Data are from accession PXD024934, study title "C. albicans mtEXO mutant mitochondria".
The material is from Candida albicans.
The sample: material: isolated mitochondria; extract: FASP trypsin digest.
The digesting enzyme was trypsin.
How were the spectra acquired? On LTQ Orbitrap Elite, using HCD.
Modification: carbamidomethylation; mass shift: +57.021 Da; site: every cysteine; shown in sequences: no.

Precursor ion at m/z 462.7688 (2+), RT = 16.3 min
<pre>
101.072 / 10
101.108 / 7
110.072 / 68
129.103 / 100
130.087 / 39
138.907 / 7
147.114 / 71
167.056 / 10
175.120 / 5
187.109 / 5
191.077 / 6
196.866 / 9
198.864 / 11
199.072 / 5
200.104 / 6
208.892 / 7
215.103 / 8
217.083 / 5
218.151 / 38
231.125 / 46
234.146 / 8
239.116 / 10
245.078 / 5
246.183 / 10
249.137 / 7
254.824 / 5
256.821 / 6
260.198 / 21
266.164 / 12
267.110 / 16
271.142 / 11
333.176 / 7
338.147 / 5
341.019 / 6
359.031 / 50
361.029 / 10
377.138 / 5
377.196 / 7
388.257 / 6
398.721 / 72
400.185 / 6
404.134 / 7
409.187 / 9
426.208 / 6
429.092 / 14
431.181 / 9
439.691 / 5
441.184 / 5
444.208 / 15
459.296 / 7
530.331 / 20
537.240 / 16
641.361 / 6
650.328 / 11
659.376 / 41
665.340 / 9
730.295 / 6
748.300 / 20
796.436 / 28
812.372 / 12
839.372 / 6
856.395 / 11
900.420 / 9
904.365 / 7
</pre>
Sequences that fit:
  KHEAAQLK 99%
Modified residues: none
Error: +4.5 ppm
Matched intensity: 58%
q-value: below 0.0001
Protein: ATPase inhibitor, mitochondrial (CAALFM_C104360CA, A0A1D8PD97)
Neutral mass: 923.523 Da
Residues whose order the peaks leave open: none
Annotation: 129.103 y_1-H2O; 398.721 y_7++; 147.114 y_1; 110.072 H immonium; 659.376 y_6; 130.087 y_1-NH3; 796.436 y_7; 260.198 y_2; 530.331 y_5; 267.110 internal HE; 266.164 b_2; 271.142 internal AAQ; 101.072 Q immonium; 239.116 internal HE-CO; 409.187 internal HEAA; 665.340 b_6; 333.176 b_6++; 377.196 b_3-H2O; 249.137 b_2-NH3; 101.108 a_1; 459.296 y_4; 200.104 internal AQ; 400.185 internal EAAQ; 388.257 y_3; 641.361 y_6-H2O; 338.147 internal HEA